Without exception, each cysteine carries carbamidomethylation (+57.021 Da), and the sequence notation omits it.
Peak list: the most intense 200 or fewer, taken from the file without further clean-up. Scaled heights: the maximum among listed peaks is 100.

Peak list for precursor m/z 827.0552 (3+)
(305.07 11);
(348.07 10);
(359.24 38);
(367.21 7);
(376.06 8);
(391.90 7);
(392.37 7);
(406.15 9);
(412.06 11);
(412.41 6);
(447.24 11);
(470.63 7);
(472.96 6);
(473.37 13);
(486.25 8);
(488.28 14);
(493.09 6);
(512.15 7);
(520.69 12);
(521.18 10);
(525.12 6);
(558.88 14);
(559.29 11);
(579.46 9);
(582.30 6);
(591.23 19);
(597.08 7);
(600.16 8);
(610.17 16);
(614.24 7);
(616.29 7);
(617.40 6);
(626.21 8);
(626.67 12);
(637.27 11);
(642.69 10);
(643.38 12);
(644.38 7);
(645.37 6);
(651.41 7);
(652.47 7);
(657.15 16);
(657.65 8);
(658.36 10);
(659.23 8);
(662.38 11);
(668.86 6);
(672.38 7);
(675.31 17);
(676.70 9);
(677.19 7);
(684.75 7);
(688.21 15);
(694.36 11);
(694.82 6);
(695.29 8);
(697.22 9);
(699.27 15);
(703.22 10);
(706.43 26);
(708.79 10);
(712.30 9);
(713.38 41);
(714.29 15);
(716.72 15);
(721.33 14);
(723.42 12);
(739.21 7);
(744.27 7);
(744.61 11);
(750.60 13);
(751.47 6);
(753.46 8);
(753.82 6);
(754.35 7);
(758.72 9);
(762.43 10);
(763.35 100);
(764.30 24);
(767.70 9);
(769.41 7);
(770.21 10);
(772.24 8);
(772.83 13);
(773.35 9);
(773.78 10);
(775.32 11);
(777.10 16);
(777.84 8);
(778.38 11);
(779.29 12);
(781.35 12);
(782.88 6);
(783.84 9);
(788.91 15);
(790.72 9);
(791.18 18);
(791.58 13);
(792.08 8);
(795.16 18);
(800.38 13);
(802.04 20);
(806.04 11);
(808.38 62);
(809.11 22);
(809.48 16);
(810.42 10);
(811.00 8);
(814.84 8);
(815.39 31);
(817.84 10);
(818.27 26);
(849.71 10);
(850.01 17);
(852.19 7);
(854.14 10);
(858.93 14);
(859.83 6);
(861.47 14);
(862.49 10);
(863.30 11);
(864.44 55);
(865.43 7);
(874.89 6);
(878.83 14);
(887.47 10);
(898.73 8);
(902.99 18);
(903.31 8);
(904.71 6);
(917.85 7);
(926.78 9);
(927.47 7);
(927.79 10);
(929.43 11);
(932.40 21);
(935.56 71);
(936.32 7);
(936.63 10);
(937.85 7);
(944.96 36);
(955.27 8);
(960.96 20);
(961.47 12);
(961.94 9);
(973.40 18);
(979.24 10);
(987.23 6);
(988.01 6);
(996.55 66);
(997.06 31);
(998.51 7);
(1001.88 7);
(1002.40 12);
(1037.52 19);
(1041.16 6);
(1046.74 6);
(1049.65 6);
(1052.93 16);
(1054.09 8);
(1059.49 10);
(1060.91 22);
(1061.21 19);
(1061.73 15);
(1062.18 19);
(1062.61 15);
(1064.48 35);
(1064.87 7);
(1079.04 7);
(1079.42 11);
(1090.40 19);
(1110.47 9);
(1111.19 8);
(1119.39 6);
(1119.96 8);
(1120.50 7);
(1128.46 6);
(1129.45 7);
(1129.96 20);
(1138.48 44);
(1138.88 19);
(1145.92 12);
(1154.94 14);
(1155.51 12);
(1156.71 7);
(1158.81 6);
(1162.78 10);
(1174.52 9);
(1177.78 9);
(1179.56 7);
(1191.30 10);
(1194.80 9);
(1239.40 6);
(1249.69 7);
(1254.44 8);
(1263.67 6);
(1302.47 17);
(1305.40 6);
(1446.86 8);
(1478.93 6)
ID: VAADMAGNESIDKLEATGDGGATTKG [99%]
Modified residues: none
Backbone bonds with an ion: 17 of 25
Organism: Prymnesium parvum
Measured neutral mass: 2478.144 Da
Fragment ions: 305.07 -> y3, 406.15 -> y4, 488.28 -> b5, 559.29 -> b6, 591.23 -> y7, 616.29 -> b7, 706.43 -> y8, 712.30 -> b8-H2O, 713.38 -> b8-NH3, 714.29 -> b8-NH3 13C, 763.35 -> y9, 764.30 -> y9 13C, 767.70 -> y16²⁺, 772.83 -> b15²⁺, 808.38 -> b16²⁺, 811.00 -> y17²⁺, 858.93 -> b17²⁺, 864.44 -> y10, 865.43 -> y10 13C, 887.47 -> b18²⁺, 932.40 -> y19²⁺, 935.56 -> y11, 944.96 -> b19²⁺, 960.96 -> y20²⁺, 996.55 -> y21²⁺, 1037.52 -> b22²⁺, 1059.49 -> b11, 1064.48 -> y12, 1138.48 -> b24²⁺, 1174.52 -> b12, 1302.47 -> b13

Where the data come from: Biological source: Prymnesium parvum. Sample details: strain: 12B1; material: lyophilized cell pellet; extract: tryptic peptides (urea/SDS lysate). Digestion was done with trypsin. Fragmentation was carried out by CID, with Orbitrap Fusion as the instrument. Fragments were measured at unit resolution, so match them within 0.5 m/z.